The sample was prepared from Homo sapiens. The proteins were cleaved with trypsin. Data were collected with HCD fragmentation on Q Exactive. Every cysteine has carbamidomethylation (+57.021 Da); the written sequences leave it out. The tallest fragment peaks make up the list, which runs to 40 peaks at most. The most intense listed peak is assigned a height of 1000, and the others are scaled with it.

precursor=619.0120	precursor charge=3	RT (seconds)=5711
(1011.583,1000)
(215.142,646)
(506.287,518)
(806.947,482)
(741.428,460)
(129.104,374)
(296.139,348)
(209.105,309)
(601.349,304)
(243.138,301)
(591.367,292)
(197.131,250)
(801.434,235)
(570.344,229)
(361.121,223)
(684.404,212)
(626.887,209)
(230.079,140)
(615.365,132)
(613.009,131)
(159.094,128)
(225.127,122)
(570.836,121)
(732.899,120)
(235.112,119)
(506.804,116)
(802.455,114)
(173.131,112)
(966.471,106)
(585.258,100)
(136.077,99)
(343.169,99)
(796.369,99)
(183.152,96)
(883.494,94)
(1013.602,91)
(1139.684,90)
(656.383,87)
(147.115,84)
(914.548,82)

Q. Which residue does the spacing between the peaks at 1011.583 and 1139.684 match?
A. A difference of 128.101 is observed; it matches lysine (K), residue mass 128.095.

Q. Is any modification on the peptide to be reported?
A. No modifications to list.

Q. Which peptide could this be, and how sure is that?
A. ELMNDIKPIWQRPSK
Reliability: almost certain, 99%

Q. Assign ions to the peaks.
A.
| m/z | ion |
|---|---|
| 147.115 | y1 |
| 615.365 | y5 |
| 1011.583 | y8 |
| 1139.684 | y9 |
| 570.344 | y9++ |
| 626.887 | y10++ |
| 684.404 | y11++ |
| 741.428 | y12++ |
| 806.947 | y13++ |
| 243.138 | b2 |
| 129.104 | y1-H2O |
| 225.127 | b2-H2O |
| 215.142 | a2 |
| 613.009 | precursor-H2O+++ |
| 230.079 | internal ND |
| 343.169 | internal NDI |
| 361.121 | internal MND |
| 159.094 | immonium W |

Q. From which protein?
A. Endoplasmin (HSP90B1, P14625), residues 334 to 348.